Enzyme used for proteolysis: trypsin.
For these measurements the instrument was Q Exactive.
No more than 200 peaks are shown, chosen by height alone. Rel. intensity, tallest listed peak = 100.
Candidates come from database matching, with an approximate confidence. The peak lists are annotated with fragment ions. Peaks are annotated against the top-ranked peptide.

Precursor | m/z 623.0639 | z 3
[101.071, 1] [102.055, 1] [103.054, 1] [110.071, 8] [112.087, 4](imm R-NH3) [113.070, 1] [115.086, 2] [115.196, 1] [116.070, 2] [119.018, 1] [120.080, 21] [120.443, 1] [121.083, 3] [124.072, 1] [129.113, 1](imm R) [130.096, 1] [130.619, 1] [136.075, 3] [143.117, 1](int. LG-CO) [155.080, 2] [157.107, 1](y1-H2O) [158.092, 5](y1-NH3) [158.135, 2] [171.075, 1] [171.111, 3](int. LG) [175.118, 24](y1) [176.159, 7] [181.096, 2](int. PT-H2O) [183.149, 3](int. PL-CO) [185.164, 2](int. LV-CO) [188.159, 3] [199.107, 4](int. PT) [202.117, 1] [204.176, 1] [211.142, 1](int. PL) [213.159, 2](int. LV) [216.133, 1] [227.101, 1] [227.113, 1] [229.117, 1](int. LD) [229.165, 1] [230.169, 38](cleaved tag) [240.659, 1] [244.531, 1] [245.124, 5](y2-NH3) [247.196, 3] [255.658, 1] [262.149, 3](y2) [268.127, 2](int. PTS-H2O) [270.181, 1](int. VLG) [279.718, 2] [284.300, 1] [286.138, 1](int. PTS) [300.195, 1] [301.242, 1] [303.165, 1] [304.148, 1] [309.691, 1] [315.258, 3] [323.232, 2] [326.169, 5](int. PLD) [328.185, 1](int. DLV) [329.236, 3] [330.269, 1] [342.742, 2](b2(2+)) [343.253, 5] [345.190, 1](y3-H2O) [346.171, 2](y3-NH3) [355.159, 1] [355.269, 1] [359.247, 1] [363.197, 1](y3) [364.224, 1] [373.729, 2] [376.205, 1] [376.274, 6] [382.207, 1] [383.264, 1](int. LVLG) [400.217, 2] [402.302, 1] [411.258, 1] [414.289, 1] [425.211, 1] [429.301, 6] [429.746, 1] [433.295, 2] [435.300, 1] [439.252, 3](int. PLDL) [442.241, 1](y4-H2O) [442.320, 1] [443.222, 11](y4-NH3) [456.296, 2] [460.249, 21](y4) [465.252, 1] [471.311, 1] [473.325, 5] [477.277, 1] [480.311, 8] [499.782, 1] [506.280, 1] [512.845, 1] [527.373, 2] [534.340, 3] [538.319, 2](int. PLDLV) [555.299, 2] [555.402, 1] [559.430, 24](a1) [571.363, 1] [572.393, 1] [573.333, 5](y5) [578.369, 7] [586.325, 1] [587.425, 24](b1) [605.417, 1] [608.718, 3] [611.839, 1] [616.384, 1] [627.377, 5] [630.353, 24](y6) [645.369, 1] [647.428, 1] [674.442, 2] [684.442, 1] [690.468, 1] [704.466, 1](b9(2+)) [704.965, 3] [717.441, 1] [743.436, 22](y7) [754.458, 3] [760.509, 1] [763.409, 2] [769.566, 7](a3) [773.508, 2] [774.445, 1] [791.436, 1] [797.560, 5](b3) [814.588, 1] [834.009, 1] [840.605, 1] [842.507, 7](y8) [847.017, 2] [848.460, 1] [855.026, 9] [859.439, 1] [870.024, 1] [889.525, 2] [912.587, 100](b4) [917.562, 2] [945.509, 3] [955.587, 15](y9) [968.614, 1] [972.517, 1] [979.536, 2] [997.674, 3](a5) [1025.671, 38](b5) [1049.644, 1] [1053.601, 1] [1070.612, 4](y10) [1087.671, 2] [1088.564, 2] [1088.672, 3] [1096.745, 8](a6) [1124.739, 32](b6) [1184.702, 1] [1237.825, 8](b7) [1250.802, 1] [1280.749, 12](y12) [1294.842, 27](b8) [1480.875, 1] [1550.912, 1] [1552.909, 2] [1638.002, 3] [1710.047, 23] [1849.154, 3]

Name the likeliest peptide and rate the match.
[TMT6plex]-K[TMT6plex]PLDLVLGIPTSR - confident